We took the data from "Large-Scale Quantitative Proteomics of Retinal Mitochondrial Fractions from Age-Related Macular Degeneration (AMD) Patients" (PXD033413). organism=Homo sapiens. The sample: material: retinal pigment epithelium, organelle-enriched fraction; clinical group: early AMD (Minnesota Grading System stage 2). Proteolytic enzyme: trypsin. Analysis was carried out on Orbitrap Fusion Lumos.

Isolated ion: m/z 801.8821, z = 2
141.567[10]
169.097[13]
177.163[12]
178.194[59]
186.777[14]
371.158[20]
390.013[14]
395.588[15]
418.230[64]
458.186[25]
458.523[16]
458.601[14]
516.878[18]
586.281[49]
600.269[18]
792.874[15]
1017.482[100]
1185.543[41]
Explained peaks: 418.230 -> y4+, 1017.482 -> y11+, 169.097 -> b2+ +PA, 371.158 -> b4+ +SD, 458.186 -> b5+ +S, 586.281 -> b6+ +K, 1185.543 -> b13+, 792.874 -> parent-H2O++
Likeliest peptide: PASDSKPGSSEAAPSSK
Confidence: 0.90
Molecular formula: C65H107N19O28
Theoretical neutral mass: 1601.7533 Da
Mass error: -2.3 ppm
Share of listed intensity explained: 63%
Backbone bonds with an ion: 5 of 16
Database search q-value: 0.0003
Order not fixed by the main ion series: P1-A2, S3-D4, P7-A13, P14-K17